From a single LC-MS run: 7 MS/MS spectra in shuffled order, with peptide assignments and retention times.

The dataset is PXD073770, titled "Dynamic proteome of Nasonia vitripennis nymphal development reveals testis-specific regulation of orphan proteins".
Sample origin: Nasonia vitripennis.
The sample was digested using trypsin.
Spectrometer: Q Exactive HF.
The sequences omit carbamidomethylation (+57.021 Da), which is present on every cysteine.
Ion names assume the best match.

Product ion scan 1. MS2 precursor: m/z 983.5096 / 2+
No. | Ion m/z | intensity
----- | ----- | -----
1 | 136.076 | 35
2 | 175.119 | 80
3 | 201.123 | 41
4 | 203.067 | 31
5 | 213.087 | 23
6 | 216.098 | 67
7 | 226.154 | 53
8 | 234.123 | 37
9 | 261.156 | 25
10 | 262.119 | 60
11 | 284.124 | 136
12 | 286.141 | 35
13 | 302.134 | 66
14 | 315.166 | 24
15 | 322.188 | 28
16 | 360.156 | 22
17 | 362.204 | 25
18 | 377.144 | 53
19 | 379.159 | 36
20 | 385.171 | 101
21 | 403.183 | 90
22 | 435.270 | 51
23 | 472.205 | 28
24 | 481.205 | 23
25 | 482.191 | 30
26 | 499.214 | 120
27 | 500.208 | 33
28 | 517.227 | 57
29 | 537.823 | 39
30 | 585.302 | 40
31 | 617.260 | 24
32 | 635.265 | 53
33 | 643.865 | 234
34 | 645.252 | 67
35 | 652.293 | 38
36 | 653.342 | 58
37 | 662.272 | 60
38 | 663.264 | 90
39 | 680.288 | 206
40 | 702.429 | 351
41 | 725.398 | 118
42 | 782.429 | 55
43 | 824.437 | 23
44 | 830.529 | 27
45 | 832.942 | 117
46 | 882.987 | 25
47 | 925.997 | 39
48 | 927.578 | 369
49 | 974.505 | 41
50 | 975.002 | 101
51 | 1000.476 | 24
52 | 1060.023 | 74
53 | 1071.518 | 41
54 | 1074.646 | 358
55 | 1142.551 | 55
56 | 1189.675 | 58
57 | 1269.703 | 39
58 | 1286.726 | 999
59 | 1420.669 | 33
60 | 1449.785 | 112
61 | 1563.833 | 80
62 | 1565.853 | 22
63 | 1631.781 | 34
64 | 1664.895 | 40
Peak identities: 175.12 = y1, 322.19 = y2, 435.27 = y3, 702.43 = y6, 830.53 = y7, 927.58 = y8, 1074.65 = y9, 537.82 = y9^2, 1189.68 = y10, 1286.73 = y11, 643.87 = y11^2, 1449.79 = y12, 725.40 = y12^2, 1563.83 = y13, 782.43 = y13^2, 1664.90 = y14, 832.94 = y14^2, 926.00 = y16^2, 203.07 = b2, 302.13 = b3, 403.18 = b4, 517.23 = b5, 680.29 = b6, 1269.70 = y11-17, 824.44 = y14-17^2, 284.12 = b3-18, 385.17 = b4-18, 499.21 = b5-18, 662.27 = b6-18, 663.26 = b6-17, 652.29 = a6, 974.51 = precursor-18^2, 975.00 = precursor-17^2, 201.12 = int. VT, 213.09 = int. PD, 216.10 = int. TN, 226.15 = int. PK, 315.17 = int. VTN, 360.16 = int. PDF, 379.16 = int. TNY, 585.30 = int. PDFPK, 136.08 = Y immonium
Likeliest peptide: DSVTNYPDFPKPGILFR - high
tR = 79.5 min

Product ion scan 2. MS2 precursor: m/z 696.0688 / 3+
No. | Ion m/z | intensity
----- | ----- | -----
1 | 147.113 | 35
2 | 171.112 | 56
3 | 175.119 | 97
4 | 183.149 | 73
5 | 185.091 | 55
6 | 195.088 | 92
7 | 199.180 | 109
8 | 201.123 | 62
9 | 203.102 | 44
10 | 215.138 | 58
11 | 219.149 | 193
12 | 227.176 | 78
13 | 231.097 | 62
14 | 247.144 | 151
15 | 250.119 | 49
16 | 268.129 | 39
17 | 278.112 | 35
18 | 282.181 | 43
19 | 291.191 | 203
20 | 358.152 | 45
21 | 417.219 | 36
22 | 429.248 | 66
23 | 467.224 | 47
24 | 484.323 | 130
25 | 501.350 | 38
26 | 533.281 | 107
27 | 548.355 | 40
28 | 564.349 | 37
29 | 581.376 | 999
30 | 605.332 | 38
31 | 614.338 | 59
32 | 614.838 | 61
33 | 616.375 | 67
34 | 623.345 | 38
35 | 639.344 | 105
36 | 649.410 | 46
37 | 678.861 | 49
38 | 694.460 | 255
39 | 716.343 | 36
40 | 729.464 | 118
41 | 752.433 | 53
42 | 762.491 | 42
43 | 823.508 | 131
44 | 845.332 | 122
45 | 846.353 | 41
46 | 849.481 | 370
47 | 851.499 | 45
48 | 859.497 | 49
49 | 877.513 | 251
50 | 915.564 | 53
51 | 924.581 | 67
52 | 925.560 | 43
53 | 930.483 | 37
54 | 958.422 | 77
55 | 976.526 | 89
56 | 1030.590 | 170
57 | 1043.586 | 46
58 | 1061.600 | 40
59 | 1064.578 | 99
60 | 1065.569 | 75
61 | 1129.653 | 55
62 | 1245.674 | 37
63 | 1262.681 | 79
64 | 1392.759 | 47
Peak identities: 175.12 = y1, 484.32 = y4, 581.38 = y5, 291.19 = y5^2, 694.46 = y6, 823.51 = y7, 227.18 = b2, 548.36 = b5, 649.41 = b6, 762.49 = b7, 877.51 = b8, 1061.60 = b10, 564.35 = y5-17, 859.50 = b8-18, 1043.59 = b10-18, 1245.67 = b12-18, 623.35 = b12-18^2, 199.18 = a2, 185.09 = int. PS, 203.10 = int. TT, 215.14 = int. TI, 231.10 = int. TE, 467.22 = int. HTID
Likeliest peptide: LLALHTIDPSTTELPPVLR - high
Probably co-isolated: GHYTEGAELVDSVLDVVRK/3 at m/z 696.36, with 147.11 = y1, 195.09 = b2, 358.15 = b3, 501.35 = y4, 616.38 = y5, 729.46 = y6, 915.56 = y8, 958.42 = b9, 1030.59 = y9, 1129.65 = y10
tR = 79.8 min

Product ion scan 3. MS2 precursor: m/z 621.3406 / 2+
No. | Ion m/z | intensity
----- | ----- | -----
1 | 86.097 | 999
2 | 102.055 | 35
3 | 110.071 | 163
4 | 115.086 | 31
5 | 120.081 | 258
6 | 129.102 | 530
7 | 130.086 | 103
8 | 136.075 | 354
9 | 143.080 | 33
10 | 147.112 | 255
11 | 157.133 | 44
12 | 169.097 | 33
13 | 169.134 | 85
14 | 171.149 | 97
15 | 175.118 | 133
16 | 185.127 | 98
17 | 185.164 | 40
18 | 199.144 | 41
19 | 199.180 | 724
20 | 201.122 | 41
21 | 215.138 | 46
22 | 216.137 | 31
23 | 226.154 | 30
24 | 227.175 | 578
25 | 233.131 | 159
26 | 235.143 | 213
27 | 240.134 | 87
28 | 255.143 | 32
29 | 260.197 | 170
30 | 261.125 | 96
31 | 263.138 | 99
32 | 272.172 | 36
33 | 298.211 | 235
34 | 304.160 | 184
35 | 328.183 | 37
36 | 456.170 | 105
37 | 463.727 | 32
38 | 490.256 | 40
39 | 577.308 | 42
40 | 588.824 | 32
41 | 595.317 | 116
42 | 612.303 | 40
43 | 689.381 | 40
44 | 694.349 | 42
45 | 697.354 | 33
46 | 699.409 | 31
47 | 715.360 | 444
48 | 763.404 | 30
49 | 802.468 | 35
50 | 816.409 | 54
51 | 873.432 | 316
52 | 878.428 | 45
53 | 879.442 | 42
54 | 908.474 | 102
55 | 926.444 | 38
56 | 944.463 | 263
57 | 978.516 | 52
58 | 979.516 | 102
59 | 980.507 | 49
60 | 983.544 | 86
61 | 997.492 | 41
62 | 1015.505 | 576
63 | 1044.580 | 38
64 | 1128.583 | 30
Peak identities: 147.11 = y1, 260.20 = y2, 490.26 = y4, 715.36 = y6, 816.41 = y7, 873.43 = y8, 944.46 = y9, 1015.51 = y10, 1128.58 = y11, 227.18 = b2, 298.21 = b3, 129.10 = y1-18, 130.09 = y1-17, 697.35 = y6-18, 926.44 = y9-18, 463.73 = y9-18^2, 997.49 = y10-18, 199.18 = a2, 115.09 = int. AA-28, 143.08 = int. AA, 157.13 = int. LA-28, 185.13 = int. LA, 456.17 = int. PQDD, 86.10 = L/I immonium
Likeliest peptide: ILAAGTPQDDLK - high
tR = 40.7 min

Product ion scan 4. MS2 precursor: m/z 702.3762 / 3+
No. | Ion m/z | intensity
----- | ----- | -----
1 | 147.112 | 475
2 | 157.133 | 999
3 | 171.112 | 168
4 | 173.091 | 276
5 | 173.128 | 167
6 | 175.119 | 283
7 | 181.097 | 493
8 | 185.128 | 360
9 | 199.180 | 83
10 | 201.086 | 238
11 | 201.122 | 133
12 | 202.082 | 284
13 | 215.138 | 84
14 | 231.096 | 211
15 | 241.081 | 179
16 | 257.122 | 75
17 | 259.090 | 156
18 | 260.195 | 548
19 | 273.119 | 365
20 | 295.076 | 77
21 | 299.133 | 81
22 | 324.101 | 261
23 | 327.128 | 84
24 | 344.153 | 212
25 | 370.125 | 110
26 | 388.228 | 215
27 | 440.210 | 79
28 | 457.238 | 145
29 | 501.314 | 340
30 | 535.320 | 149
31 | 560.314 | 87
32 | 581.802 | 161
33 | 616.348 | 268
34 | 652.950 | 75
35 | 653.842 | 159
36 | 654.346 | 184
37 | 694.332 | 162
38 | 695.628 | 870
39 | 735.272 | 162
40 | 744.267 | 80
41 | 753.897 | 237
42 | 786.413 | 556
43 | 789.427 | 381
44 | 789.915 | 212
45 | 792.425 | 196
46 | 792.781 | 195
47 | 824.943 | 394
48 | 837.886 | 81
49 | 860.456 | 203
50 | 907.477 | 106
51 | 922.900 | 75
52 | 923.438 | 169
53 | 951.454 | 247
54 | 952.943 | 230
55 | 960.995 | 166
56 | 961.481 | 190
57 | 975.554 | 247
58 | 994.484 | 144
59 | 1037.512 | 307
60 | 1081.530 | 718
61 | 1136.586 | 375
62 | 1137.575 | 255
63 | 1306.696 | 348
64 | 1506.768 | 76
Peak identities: 147.11 = y1, 260.20 = y2, 560.31 = y4, 786.41 = y6, 1037.51 = y8, 1136.59 = y9, 1306.70 = y11, 653.84 = y11^2, 753.90 = y13^2, 789.43 = y14^2, 824.94 = y15^2, 860.46 = y16^2, 961.00 = y18^2, 185.13 = b2, 457.24 = b5, 440.21 = b5-17, 157.13 = a2, 257.12 = int. NAA, 273.12 = int. SNA, 344.15 = int. SNAA, 654.35 = y11^2 isotope
Likeliest peptide: AISNAAASLGIVNHPEWNLK - high
tR = 68.5 min

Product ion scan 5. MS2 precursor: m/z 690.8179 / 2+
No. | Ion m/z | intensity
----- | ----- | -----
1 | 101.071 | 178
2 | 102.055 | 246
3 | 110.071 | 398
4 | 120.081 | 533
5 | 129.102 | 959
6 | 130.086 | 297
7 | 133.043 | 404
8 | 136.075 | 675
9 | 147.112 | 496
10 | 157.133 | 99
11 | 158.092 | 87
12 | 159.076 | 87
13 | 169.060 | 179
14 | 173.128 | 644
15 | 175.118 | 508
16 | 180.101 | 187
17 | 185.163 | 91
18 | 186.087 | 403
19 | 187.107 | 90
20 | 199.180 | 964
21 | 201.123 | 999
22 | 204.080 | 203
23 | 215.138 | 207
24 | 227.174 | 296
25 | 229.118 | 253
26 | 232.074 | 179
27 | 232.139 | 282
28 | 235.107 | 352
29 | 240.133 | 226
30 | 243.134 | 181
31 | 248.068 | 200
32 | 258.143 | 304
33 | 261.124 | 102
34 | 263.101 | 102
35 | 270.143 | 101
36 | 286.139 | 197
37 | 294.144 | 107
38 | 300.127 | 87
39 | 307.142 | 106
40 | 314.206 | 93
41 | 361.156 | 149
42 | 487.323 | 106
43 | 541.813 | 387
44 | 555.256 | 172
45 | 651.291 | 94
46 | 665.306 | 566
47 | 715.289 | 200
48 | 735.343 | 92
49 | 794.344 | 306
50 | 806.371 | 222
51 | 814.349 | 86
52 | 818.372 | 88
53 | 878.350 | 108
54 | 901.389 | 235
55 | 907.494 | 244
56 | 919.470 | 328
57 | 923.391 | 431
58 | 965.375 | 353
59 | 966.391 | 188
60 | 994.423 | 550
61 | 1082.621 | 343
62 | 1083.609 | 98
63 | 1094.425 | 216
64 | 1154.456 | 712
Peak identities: 175.12 = y1, 665.31 = y5, 794.34 = y6, 923.39 = y7, 994.42 = y8, 1154.46 = y9, 227.17 = b2, 158.09 = y1-17, 199.18 = a2, 102.06 = E immonium, 120.08 = F immonium, 133.04 = C(cam) immonium
Likeliest peptide: IICAEEPFMDR - high
tR = 58.0 min

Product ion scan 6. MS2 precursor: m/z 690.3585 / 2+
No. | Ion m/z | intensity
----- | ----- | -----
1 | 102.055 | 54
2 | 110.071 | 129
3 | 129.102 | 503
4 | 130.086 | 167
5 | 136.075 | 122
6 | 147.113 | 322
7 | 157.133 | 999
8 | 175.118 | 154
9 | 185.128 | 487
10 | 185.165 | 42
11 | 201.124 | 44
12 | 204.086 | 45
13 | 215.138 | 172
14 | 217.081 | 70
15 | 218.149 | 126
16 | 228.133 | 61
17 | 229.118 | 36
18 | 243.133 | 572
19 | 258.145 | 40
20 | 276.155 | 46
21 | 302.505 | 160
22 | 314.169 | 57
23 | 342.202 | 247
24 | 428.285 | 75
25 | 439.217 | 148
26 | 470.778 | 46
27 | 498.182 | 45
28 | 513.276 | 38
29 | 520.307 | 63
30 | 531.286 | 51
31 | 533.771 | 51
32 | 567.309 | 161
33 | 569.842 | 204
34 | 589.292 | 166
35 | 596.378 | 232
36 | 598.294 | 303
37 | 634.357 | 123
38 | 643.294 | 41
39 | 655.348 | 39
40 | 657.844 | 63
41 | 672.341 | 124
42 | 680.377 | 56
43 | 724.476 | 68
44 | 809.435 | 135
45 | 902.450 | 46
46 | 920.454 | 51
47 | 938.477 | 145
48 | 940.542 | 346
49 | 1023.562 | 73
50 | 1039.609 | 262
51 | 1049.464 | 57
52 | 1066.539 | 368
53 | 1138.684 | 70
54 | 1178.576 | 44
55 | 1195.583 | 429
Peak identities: 147.11 = y1, 276.16 = y2, 439.22 = y3, 567.31 = y4, 809.44 = y6, 938.48 = y7, 1066.54 = y9, 533.77 = y9^2, 1195.58 = y10, 598.29 = y10^2, 185.13 = b2, 314.17 = b3, 129.10 = y1-18, 130.09 = y1-17, 258.15 = y2-18, 589.29 = y10-18^2, 157.13 = a2, 102.06 = E immonium, 136.08 = Y immonium
Likeliest peptide: AIEGAEELKYEK - high
Probably co-isolated: IEVVSEKPAPIAK/2 at m/z 690.91, with 218.15 = y2, 243.13 = b2, 342.20 = b3, 428.29 = y4, 596.38 = y6, 940.54 = y9, 1039.61 = y10, 1138.68 = y11
tR = 32.1 min

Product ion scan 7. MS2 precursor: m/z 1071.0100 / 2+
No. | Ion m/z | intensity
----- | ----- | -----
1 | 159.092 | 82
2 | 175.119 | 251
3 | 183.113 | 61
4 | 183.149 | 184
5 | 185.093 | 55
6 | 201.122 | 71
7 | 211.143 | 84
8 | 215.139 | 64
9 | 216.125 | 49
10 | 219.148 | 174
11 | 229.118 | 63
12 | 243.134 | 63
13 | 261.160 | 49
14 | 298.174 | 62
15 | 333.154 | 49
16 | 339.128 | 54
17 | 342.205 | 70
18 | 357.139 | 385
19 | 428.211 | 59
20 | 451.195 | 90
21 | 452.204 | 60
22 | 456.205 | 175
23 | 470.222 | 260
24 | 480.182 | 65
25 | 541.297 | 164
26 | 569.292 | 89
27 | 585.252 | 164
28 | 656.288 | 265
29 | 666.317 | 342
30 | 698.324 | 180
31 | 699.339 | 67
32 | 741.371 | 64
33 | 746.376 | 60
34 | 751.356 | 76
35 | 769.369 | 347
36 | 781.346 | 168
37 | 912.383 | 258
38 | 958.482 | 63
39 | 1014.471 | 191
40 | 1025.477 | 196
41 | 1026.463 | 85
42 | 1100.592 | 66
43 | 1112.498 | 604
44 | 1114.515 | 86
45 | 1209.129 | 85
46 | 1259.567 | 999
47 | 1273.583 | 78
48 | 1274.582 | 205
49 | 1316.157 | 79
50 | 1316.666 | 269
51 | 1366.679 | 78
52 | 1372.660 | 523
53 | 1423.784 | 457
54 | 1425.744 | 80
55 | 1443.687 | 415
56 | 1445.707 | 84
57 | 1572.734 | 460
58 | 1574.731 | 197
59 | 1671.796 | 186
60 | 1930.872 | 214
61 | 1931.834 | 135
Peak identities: 175.12 = y1, 666.32 = y5, 781.35 = y6, 912.38 = y7, 1025.48 = y8, 1112.50 = y9, 1259.57 = y10, 1372.66 = y11, 1443.69 = y12, 1572.73 = y13, 1671.80 = y14, 1930.87 = y17, 1014.47 = y18^2, 211.14 = b2, 298.17 = b3, 470.22 = b5, 569.29 = b6, 698.32 = b7, 769.37 = b8, 751.36 = b8-18, 183.15 = a2, 541.30 = a6, 741.37 = a8, 183.11 = int. SL-18, 185.09 = int. PS, 201.12 = int. SL, 229.12 = int. VE, 261.16 = int. IF, 357.14 = int. PSGD, 456.21 = int. PSGDV, 585.25 = int. PSGDVE
Likeliest peptide: LPSGDVEAIFSLMDNEFTR - high
tR = 90.2 min